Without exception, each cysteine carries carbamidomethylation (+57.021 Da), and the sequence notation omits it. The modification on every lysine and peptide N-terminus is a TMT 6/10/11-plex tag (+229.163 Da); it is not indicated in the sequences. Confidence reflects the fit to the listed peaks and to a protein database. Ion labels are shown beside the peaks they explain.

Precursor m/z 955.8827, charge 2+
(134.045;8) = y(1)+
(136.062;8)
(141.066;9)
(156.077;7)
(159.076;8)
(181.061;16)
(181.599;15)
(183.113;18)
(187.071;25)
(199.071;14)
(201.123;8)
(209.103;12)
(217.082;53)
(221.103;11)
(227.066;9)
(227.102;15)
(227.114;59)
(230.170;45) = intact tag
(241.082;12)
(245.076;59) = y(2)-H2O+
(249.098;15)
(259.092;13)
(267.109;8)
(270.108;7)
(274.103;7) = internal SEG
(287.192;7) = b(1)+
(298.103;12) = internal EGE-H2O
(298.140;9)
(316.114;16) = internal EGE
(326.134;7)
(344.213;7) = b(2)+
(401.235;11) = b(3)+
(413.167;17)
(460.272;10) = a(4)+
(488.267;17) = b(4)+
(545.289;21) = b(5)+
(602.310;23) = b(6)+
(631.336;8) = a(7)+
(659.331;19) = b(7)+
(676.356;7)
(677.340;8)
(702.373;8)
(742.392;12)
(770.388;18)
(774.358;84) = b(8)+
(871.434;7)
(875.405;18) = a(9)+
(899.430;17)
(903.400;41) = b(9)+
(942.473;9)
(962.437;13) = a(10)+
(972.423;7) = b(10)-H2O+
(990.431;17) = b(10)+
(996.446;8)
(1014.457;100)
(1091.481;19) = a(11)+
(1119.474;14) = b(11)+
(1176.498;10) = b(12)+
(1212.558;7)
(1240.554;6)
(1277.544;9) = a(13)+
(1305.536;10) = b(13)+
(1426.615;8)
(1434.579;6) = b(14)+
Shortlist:
1. GGGSGGGDESEGEEVDED (confidence 99%)
Mods: only the fixed ones
Elemental formula: C70[13C]4H112N19[15N]O39
Calculated mass: 1909.7500 Da
Matched intensity: 47%
Bonds covered: 15 of 17
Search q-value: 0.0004
Precursor neutral mass: 1909.751 Da

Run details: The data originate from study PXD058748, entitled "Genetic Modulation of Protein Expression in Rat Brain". Source species: Rattus norvegicus. Sample conditions: material: whole brain. The proteins had been digested by trypsin. Acquisition details: instrument Orbitrap Fusion, fragmentation HCD.